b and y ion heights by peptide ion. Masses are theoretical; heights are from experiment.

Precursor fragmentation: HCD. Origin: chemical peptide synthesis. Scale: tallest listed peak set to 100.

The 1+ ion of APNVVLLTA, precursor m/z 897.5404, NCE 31
169.097/4 b(2)
191.103/5 y(2)
283.140/31 b(3)
382.208/100 b(4)
481.277/70 b(5)
594.361/59 b(6)
707.445/20 b(7)

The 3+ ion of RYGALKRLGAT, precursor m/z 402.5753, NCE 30
120.066/77 y(1)
191.103/6 y(2)
320.172/5 b(2)
323.206/6 y(6)++
345.208/2 b(6)++
377.193/22 b(3)
379.748/6 y(7)++
423.259/22 b(7)++
448.230/80 b(4)
479.801/5 b(8)++
508.312/44 b(9)++
517.309/28 y(5)
543.830/100 b(10)++
561.314/16 b(5)
645.404/41 y(6)
758.488/6 y(7)

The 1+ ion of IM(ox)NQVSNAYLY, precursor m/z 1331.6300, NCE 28
261.127/23 b(2)
295.165/2 y(2)
375.170/16 b(3)
458.229/4 y(3)
503.228/89 b(4)
602.297/90 b(5)
643.309/2 y(5)
689.329/14 b(6)
730.341/4 y(6)
803.372/20 b(7)
874.409/100 b(8)
957.468/3 y(8)
1037.472/46 b(9)
1071.510/3 y(9)
1150.556/22 b(10)

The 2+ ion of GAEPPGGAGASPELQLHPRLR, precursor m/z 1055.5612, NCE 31
175.119/4 y(1)
541.357/3 y(4)
629.873/1 y(10)++
829.958/3 y(16)++
878.484/4 y(17)++
927.011/100 y(18)++
991.532/3 y(19)++
1032.642/3 y(8)
1258.738/3 y(10)
1569.766/2 b(17)
1755.961/2 y(17)
1936.004/1 b(20)

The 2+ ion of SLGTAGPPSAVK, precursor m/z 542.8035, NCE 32
147.113/11 y(1)
201.123/60 b(2)
246.181/5 y(2)
258.145/20 b(3)
299.682/8 y(6)++
317.218/4 y(3)
328.192/2 y(7)++
359.193/9 b(4)
363.711/3 y(8)++
404.250/3 y(4)
414.235/1 y(9)++
430.230/3 b(5)
501.303/10 y(5)
598.356/60 y(6)
655.377/96 y(7)
726.414/63 y(8)
827.462/15 y(9)
884.484/100 y(10)

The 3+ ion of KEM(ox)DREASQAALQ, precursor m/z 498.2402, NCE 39
147.076/100 y(1)
258.145/2 b(2)
260.160/17 y(2)
438.698/4 b(7)++
482.214/11 b(8)++
520.207/3 b(4)
546.243/35 b(9)++
581.761/34 b(10)++
617.280/10 b(11)++
618.288/3 y(11)++
876.388/2 b(7)
1091.479/2 b(9)
1233.553/2 b(11)

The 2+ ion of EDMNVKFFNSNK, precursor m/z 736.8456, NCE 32
147.113/29 y(1)
245.077/76 b(2)
261.156/35 y(2)
348.188/31 y(3)
376.117/20 b(3)
442.735/10 y(7)++
462.231/36 y(4)
490.160/41 b(4)
492.269/9 y(8)++
549.291/13 y(9)++
589.229/28 b(5)
609.299/49 y(5)
614.811/38 y(10)++
672.324/15 y(11)++
717.324/3 b(6)
756.367/93 y(6)
864.392/14 b(7)
884.462/100 y(7)
983.531/32 y(8)
1011.460/8 b(8)
1097.574/22 y(9)
1125.503/3 b(9)
1326.578/4 b(11)
1343.641/1 y(11)